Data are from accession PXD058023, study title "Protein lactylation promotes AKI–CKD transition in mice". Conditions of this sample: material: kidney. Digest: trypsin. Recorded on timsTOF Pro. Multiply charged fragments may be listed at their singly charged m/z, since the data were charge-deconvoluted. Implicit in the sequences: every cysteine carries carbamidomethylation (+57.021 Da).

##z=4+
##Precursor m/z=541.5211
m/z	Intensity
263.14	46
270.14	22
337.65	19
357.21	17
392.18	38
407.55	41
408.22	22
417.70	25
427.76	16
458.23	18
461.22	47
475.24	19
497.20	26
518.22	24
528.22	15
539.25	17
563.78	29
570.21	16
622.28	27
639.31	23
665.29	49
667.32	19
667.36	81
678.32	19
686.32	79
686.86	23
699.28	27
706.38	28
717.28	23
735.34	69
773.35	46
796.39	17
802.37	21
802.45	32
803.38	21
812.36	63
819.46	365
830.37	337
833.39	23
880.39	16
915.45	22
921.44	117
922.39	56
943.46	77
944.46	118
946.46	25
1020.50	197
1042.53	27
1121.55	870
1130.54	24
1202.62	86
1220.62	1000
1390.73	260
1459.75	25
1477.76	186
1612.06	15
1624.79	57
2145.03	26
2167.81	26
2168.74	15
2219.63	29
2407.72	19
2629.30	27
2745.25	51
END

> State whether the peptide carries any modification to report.
Nope.

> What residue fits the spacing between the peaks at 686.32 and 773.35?
Between the peaks lies a gap of 87.03, matching serine (S), for which the residue mass is 87.03.

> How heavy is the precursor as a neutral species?
Using (m/z − 1.00728) × 4, the mass is 2162.055 Da.

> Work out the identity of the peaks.
678.32  y5
735.34  y6 +G
417.70  y7 2+ +V
921.44  y8 +S
461.22  y8 2+
1020.50  y9 +V
1121.55  y10 +T
1220.62  y11 +V
407.55  y11 3+
667.36  y12 2+ +I
1390.73  y13 +G
1477.76  y14 +S
392.18  b3 +YLD
539.25  b4 +F
686.32  b5 +F
773.35  b6 +S
830.37  b7 +G
943.46  b8 +I
1042.53  b9 +V
1202.62  y11-H2O
686.86  y13-H2O 2+
1459.75  y14-H2O
812.36  b7-H2O
802.37  a7
497.20  int DFFS
803.38  a7 isotope

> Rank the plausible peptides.
YLDFFSGIVTVSVGHCHPK
Conf.: 99%

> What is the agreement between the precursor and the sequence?
The error is -3.0 ppm relative to the theoretical m/z of 541.5228.

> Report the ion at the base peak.
Assignment for m/z 1220.62: y11, i.e. the last 11 residues (VTVSVGHCHPK), charge 1+.